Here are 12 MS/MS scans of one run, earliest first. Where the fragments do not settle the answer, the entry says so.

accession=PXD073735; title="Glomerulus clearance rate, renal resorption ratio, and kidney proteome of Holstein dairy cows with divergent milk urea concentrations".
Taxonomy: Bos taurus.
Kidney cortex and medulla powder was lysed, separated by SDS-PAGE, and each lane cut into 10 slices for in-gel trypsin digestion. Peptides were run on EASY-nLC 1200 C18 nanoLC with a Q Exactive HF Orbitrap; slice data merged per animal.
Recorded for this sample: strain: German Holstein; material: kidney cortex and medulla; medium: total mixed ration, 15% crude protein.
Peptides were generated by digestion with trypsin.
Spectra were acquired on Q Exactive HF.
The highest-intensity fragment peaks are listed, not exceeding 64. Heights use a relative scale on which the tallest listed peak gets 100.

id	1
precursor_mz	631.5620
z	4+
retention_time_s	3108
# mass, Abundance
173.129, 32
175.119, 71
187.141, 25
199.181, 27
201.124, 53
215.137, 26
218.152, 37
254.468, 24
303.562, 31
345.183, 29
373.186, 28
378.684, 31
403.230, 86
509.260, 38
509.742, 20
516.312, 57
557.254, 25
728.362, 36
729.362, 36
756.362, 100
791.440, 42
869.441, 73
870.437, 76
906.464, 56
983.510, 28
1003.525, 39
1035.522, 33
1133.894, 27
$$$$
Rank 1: TSRPENAIIYNNNEDFQIGQAK picked at isotope +1 - 80%
Identified fragments: 218.152 = y_2 +AK, 403.230 = y_4 +GQ, 516.312 = y_5 +I, 791.440 = y_7 +FQ, 906.464 = y_8 +D, 1035.522 = y_9 +E, 345.183 = b_3 +TSR, 756.362 = b_7, 378.684 = b_7++, 869.441 = b_8 +I, 201.124 = y_2-NH3, 509.260 = y_9-H2O++, 509.742 = y_9-NH3++, 728.362 = a_7, 729.362 = a_7 isotope

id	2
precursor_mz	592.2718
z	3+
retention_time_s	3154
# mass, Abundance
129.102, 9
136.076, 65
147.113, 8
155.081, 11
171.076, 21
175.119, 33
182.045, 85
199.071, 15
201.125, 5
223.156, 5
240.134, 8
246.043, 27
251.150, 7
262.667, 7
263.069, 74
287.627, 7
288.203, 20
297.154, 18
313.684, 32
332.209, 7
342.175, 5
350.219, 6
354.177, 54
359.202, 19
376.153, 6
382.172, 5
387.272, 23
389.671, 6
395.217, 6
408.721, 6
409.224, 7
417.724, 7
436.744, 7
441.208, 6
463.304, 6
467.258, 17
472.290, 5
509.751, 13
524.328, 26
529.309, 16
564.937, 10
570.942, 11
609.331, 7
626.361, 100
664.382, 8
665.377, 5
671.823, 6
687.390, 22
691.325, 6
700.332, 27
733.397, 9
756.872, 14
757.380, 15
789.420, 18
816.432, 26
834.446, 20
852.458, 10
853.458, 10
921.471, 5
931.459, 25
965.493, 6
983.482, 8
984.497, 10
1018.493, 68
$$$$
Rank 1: DM(+15.99)LGGN(-17.03)GISDEYHVIR - 70%
Identified fragments: 175.119 = y_1 +R, 288.203 = y_2 +I, 387.272 = y_3 +V, 524.328 = y_4 +H, 262.667 = y_4++, 687.390 = y_5 +Y, 816.432 = y_6 +E, 408.721 = y_6++, 931.459 = y_7 +D, 1018.493 = y_8 +S, 509.751 = y_8++, 671.823 = y_12++, 700.332 = y_13++ +G, 756.872 = y_14++ +L, 263.069 = b_2 +DM(+15.99), 376.153 = b_3 +L, 691.325 = y_13-H2O++, 199.071 = b_2-CH4SO, 570.942 = precursor-CH4SO+++, 201.125 = internal IS, 350.219 = internal HVI, 136.076 = immonium Y, 757.380 = y_14++ isotope

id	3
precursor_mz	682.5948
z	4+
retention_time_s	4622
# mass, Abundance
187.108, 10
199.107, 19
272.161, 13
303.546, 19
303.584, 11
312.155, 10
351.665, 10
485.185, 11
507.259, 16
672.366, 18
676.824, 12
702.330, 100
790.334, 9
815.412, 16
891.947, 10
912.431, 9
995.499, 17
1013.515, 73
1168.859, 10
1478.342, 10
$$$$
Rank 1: VATPVDWKN(+0.98)GDSVMVLPTIPEEEAK picked at isotope +1 - 60%
Identified fragments: 702.330 = y_6, 351.665 = y_6++, 815.412 = y_7 +I, 1013.515 = y_9 +PT, 507.259 = y_9++, 272.161 = b_3 +VAT, 676.824 = b_13-H2O++, 187.108 = internal SV, 199.107 = internal TP, 312.155 = internal PVD, 485.185 = internal PEEE

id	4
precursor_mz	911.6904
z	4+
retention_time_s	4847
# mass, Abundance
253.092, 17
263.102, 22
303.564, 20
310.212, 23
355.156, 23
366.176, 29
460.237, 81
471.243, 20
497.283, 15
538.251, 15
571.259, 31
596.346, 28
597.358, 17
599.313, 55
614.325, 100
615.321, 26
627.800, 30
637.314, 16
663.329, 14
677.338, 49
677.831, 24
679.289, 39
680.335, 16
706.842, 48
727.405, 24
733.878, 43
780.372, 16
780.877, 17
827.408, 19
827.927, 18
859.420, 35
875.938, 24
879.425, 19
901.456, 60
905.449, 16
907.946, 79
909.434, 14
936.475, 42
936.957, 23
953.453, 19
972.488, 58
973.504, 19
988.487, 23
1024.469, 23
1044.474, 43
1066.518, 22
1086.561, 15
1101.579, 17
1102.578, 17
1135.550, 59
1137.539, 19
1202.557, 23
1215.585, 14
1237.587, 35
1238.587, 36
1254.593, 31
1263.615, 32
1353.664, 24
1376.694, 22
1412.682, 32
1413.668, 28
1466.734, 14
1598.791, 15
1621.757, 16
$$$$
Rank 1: DHLPPPEEEPLVLMC(+71.04)GPPPM(+15.99)IQYAC(+71.04)LPNLDR picked at isotope +1 - 95%
Modifications: propionamide on C15, oxidation on M20 and propionamide on C25 | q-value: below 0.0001 | Species: Bos taurus
Identified fragments: 614.325 = y_5, 727.405 = y_6 +L, 901.456 = y_7 +C(+71.04), 972.488 = y_8 +A, 1135.550 = y_9 +Y, 1263.615 = y_10 +Q, 1376.694 = y_11 +I, 859.420 = y_14++ +PPM(+15.99), 907.946 = y_15++ +P, 253.092 = b_2 +DH, 366.176 = b_3 +L, 571.259 = b_10++, 1254.593 = b_11 +L, 627.800 = b_11++, 1353.664 = b_12 +V, 677.338 = b_12++, 1466.734 = b_13 +L, 733.878 = b_13++, 680.335 = y_11-NH3++, 310.212 = internal PLV, 679.289 = internal PPPEEE

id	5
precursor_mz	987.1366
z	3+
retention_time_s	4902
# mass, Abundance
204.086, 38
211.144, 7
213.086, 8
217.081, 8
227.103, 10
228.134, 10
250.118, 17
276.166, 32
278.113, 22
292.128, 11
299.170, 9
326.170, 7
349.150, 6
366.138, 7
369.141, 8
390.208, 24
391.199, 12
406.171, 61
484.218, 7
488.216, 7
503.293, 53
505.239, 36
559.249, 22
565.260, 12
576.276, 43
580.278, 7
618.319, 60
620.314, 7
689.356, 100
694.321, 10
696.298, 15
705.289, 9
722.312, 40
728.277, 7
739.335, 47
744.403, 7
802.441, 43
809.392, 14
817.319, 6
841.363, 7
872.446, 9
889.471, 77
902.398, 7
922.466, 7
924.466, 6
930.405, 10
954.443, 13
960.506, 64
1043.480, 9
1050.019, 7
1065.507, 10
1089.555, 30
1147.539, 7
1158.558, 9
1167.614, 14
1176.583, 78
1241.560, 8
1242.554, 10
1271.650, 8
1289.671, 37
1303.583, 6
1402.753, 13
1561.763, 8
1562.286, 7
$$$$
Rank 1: NYQVAYPDC(+71.04)SPVM(+15.99)ILSEASLADLNTR picked at isotope +2 - 95%
Modifications: propionamide on C9 and oxidation on M13 | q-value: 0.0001 | Species: Bos taurus
Identified fragments: 276.166 = y_2 +TR, 390.208 = y_3 +N, 503.293 = y_4 +L, 618.319 = y_5 +D, 689.356 = y_6 +A, 802.441 = y_7 +L, 889.471 = y_8 +S, 960.506 = y_9 +A, 1089.555 = y_10 +E, 1176.583 = y_11 +S, 1289.671 = y_12 +L, 1402.753 = y_13 +I, 278.113 = b_2 +NY, 406.171 = b_3 +Q, 505.239 = b_4 +V, 576.276 = b_5 +A, 739.335 = b_6 +Y, 872.446 = y_8-NH3, 580.278 = y_11-NH3++, 1271.650 = y_12-H2O, 488.216 = b_4-NH3, 559.249 = b_5-NH3, 722.312 = b_6-NH3, 250.118 = a_2, 213.086 = internal PD, 217.081 = internal SE, 228.134 = internal QV, 292.128 = internal YQ, 299.170 = internal QVA, 391.199 = internal YQV

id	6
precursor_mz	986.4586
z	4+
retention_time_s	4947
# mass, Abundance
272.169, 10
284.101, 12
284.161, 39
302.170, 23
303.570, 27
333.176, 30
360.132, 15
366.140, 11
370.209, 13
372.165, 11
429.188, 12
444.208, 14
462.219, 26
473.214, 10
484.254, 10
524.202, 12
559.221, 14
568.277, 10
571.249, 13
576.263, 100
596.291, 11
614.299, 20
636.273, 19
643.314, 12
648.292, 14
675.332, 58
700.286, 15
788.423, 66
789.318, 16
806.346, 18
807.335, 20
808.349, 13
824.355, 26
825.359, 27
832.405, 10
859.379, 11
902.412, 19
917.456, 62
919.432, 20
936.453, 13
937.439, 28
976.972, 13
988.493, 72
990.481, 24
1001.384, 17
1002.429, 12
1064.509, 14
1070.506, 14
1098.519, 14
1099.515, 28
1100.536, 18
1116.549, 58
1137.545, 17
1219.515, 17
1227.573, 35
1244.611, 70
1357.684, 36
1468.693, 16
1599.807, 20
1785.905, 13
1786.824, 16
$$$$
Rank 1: STIYC(+71.04)NAIAQGGQEEWDFAWNQLQQAELVNEADK picked at isotope +2 - 85%
Modifications: propionamide on C5 | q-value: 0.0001 | Species: Bos taurus
Identified fragments: 333.176 = y_3 +ADK, 462.219 = y_4 +E, 576.263 = y_5 +N, 675.332 = y_6 +V, 788.423 = y_7 +L, 917.456 = y_8 +E, 988.493 = y_9 +A, 1116.549 = y_10 +Q, 1244.611 = y_11 +Q, 1357.684 = y_12 +L, 1599.807 = y_14 +NQ, 302.170 = b_3 +STI, 824.355 = b_7, 937.439 = b_8 +I, 444.208 = y_4-H2O, 1099.515 = y_10-NH3, 1227.573 = y_11-NH3, 614.299 = y_11-NH3++, 284.161 = b_3-H2O, 806.346 = b_7-H2O, 807.335 = b_7-NH3, 919.432 = b_8-H2O, 990.481 = b_9-H2O, 360.132 = internal C(+71.04)NA, 370.209 = internal QLQ, 372.165 = internal AWN, 429.188 = internal WNQ, 473.214 = internal C(+71.04)NAI, 484.254 = internal NQLQ, 825.359 = b_7 isotope

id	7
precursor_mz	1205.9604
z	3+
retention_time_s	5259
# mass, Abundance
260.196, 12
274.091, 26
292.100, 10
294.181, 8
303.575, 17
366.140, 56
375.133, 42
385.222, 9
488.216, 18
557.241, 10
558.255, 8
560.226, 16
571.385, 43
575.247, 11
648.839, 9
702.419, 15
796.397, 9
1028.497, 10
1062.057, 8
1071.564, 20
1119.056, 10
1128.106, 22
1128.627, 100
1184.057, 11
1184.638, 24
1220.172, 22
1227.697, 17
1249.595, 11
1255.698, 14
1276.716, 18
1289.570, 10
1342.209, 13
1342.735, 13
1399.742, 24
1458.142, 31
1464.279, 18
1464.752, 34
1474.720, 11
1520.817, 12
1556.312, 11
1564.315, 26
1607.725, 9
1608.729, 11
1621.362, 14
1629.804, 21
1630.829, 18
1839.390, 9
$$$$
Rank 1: MDQLSLEDMLAILRPSLTNMDVPTEVMPTIIK picked at isotope +1 - 99%
Modifications: none | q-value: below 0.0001 | Species: Bos taurus
Identified fragments: 260.196 = y_2 +IK, 571.385 = y_5 +PTI, 702.419 = y_6 +M, 1128.627 = y_10, 1227.697 = y_11 +V, 1342.735 = y_12 +D, 1128.106 = y_20++, 1184.638 = y_21++ +I, 1220.172 = y_22++ +A, 1276.716 = y_23++ +L, 1342.209 = y_24++ +M, 1399.742 = y_25++ +D, 1464.279 = y_26++ +E, 1520.817 = y_27++ +L, 1564.315 = y_28++ +S, 375.133 = b_3 +MDQ, 488.216 = b_4 +L, 575.247 = b_5 +S, 1629.804 = b_14, 1071.564 = b_19++, 557.241 = b_5-H2O, 558.255 = internal PTEVM

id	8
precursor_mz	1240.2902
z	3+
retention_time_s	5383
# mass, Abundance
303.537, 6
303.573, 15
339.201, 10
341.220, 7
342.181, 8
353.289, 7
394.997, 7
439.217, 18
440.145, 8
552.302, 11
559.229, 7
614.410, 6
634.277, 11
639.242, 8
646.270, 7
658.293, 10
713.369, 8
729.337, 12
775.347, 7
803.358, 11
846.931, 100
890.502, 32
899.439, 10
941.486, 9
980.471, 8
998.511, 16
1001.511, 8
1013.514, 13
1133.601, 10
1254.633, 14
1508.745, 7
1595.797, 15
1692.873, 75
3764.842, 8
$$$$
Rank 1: AVDWWALGVLIYEM(+15.99)AAGYPPFFADQPIQIYEK picked at isotope +1 - 90%
Modifications: oxidation on M14 | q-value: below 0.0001
Identified fragments: 439.217 = y_3 +YEK, 552.302 = y_4 +I, 890.502 = y_7 +PIQ, 1133.601 = y_9 +DQ, 1595.797 = y_13, 1692.873 = y_14 +P, 846.931 = y_14++, 658.293 = b_5, 729.337 = b_6 +A, 899.439 = b_8 +LG, 998.511 = b_9 +V, 1001.511 = y_8-NH3, 339.201 = internal QPI, 341.220 = internal ALGV, 342.181 = internal PPF, 440.145 = internal YEM(+15.99), 559.229 = internal DWWA

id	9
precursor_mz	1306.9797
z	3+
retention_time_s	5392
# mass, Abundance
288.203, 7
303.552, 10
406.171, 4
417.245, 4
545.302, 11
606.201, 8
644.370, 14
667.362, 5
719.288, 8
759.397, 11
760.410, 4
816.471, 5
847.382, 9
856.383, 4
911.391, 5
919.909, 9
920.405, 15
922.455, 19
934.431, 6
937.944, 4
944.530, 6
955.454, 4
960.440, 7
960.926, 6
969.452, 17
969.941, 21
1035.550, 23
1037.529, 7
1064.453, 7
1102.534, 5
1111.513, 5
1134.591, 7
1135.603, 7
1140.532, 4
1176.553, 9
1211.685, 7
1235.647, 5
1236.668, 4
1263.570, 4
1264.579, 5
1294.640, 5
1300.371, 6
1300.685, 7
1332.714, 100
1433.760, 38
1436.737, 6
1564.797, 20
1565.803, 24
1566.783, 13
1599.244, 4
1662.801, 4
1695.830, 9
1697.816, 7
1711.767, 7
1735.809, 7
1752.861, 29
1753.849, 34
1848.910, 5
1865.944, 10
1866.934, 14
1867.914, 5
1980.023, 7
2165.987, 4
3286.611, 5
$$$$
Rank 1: DLM(+15.99)DDLKSELSGNFEQVILGMMTPTVLYDVQELR picked at isotope +3 - 85% or DLM(+15.99)DDLKSELSGN(+0.98)FEQVILGMMTPTVLYDVQELR picked at isotope +2 - 10%
Deamidation and a 13C precursor both add about 1 Da.
Modifications: oxidation on M3 | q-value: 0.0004 | Species: Bos taurus
Identified fragments (best match): 288.203 = y_2 +LR, 417.245 = y_3 +E, 545.302 = y_4 +Q, 644.370 = y_5 +V, 759.397 = y_6 +D, 922.455 = y_7 +Y, 1035.550 = y_8 +L, 1235.647 = y_10 +TV, 1332.714 = y_11 +P, 1433.760 = y_12 +T, 1564.797 = y_13 +M, 1695.830 = y_14 +M, 1752.861 = y_15 +G, 1865.944 = y_16 +L, 606.201 = b_5, 719.288 = b_6 +L, 847.382 = b_7 +K, 1176.553 = b_10 +SEL, 1263.570 = b_11 +S, 919.909 = b_16++, 969.452 = b_17++ +V, 1735.809 = y_15-NH3, 1848.910 = y_16-NH3, 911.391 = b_16-NH3++, 960.440 = b_17-H2O++, 960.926 = b_17-NH3++, 1102.534 = b_20-NH3++, 406.171 = internal SGNF, 920.405 = b_16++ isotope, 1264.579 = b_11 isotope, 1565.803 = y_13 isotope, 1866.934 = y_16 isotope

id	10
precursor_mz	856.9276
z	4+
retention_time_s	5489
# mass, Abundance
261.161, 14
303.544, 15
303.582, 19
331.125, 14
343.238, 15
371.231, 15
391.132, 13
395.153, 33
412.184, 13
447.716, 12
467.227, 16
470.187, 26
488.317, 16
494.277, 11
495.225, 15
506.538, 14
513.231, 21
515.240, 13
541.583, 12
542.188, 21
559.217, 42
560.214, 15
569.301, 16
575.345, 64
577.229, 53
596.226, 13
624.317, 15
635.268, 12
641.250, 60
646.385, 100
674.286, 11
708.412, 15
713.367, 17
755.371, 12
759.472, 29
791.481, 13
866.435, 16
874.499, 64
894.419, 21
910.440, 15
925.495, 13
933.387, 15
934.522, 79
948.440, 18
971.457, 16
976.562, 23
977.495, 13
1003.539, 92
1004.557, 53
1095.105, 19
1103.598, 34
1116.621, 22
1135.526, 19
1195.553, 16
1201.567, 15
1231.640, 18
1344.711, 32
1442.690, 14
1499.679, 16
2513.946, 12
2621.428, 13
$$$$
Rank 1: GADM(+15.99)SVPDEQGNPPLWLALANNLEDIASTLVR picked at isotope +2 - 65% or GADM(+15.99)SVPDEQGN(+0.98)PPLWLALANNLEDIASTLVR picked at isotope +1 - 15%
Deamidation and a 13C precursor both add about 1 Da.
Species: Bos taurus
Identified fragments (best match): 488.317 = y_4, 575.345 = y_5 +S, 646.385 = y_6 +A, 759.472 = y_7 +I, 874.499 = y_8 +D, 1003.539 = y_9 +E, 1116.621 = y_10 +L, 1344.711 = y_12 +NN, 1103.598 = y_20++, 391.132 = b_4, 577.229 = b_6 +SV, 674.286 = b_7 +P, 371.231 = y_7-H2O++, 1095.105 = y_20-NH3++, 513.231 = b_6-CH4SO, 559.217 = b_6-H2O, 470.187 = internal PDEQ, 494.277 = internal PPLW, 641.250 = internal PDEQGN

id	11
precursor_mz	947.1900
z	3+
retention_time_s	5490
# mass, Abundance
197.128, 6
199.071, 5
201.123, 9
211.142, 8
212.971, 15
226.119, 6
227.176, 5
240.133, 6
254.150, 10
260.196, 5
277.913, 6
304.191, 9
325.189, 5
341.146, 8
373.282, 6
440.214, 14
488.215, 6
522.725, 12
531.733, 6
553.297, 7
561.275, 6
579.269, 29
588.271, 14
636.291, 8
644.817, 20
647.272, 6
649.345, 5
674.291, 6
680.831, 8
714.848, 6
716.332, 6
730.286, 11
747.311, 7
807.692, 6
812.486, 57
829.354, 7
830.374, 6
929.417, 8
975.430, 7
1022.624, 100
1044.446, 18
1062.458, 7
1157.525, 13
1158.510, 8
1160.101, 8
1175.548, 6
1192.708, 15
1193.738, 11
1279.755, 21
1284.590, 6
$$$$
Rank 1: QMMENLVESILASLSGLPIPNEVLLK picked at isotope +1 - 90%
Modifications: none | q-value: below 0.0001 | Species: Bos taurus
Identified fragments: 260.196 = y_2 +LK, 373.282 = y_3 +L, 812.486 = y_7, 1022.624 = y_9 +PI, 1192.708 = y_11 +GL, 1279.755 = y_12 +S, 747.311 = b_6, 975.430 = b_8 +VE, 1062.458 = b_9 +S, 1175.548 = b_10 +I, 730.286 = b_6-NH3, 829.354 = b_7-NH3, 1044.446 = b_9-H2O, 1157.525 = b_10-H2O, 1158.510 = b_10-NH3, 201.123 = internal SI, 211.142 = internal LP, 227.176 = internal IL, 325.189 = internal IPN, 341.146 = internal PNE, 440.214 = internal PNEV, 488.215 = internal MENL, 553.297 = internal PNEVL

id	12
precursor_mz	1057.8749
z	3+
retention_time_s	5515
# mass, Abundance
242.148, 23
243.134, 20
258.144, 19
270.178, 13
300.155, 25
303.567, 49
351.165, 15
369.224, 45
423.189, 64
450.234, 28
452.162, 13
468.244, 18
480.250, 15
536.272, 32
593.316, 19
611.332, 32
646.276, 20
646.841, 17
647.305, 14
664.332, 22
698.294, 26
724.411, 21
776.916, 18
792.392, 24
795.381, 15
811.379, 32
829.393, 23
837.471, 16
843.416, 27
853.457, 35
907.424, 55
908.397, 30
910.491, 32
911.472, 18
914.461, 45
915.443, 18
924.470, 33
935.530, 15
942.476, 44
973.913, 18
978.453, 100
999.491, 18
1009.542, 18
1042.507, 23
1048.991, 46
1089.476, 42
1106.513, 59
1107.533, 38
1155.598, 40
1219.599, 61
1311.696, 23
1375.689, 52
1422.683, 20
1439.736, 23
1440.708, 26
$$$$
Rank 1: ELGSVDDILGPLTEILEGVLQADQQLM(+15.99)EK picked at isotope +2 - 99%
Modifications: oxidation on M27 | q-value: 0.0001 | Species: Bos taurus
Identified fragments: 423.189 = y_3 +M(+15.99)EK, 536.272 = y_4 +L, 664.332 = y_5 +Q, 792.392 = y_6 +Q, 907.424 = y_7 +D, 978.453 = y_8 +A, 1106.513 = y_9 +Q, 1219.599 = y_10 +L, 1375.689 = y_12 +GV, 243.134 = b_2 +EL, 300.155 = b_3 +G, 829.393 = b_8, 942.476 = b_9 +L, 999.491 = b_10 +G, 1439.736 = b_14, 258.144 = y_2-H2O, 647.305 = y_5-NH3, 843.416 = y_7-CH4SO, 914.461 = y_8-CH4SO, 1089.476 = y_9-NH3, 1155.598 = y_10-CH4SO, 1311.696 = y_12-CH4SO, 468.244 = b_5-H2O, 698.294 = b_7-H2O, 811.379 = b_8-H2O, 924.470 = b_9-H2O, 242.148 = internal LQ, 270.178 = internal GVL